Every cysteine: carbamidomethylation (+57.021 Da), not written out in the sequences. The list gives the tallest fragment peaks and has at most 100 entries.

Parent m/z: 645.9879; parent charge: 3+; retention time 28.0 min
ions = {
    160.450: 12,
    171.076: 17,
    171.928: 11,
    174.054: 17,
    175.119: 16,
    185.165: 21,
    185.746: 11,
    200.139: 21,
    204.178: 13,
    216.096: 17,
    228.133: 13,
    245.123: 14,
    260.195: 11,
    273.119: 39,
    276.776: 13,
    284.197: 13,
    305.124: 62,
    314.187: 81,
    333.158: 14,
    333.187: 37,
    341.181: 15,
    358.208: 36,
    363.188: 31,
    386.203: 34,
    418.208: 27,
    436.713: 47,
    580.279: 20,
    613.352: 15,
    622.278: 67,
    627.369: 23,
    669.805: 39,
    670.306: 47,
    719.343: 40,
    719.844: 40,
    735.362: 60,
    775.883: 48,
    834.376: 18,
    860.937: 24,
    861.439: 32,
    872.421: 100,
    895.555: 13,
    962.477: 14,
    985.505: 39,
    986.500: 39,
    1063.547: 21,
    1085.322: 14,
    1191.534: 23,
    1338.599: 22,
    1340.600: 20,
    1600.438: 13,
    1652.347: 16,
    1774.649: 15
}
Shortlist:
1) SGAGIIVFNDKNGYHSEK (confident, 99%)
Modified residues: none; Calculated mass: 1934.9486 Da; Precursor mass error: -3.5 ppm; Share of listed intensity explained: 36%; Cleavages seen: 9 of 17; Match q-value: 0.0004
Annotation:
b(3)	216.096
a(4)	245.123
b(4)	273.119
internal GII	284.197
a(5)	358.208
y(3)	363.188
b(5)	386.203
y(11)^2	669.805
y(11)^2+i	670.306
y(12)^2	719.343
y(12)^2+i	719.844
y(13)^2	775.883
y(7)	834.376
y(15)^2	860.937
y(15)^2+i	861.439
y(8)	962.477
y(10)	1191.534
y(11)	1338.599

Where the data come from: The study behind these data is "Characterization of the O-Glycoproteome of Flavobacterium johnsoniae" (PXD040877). The sample was prepared from Flavobacterium johnsoniae UW101. Enzyme used for proteolysis: trypsin. For these measurements the instrument was Orbitrap Fusion Lumos.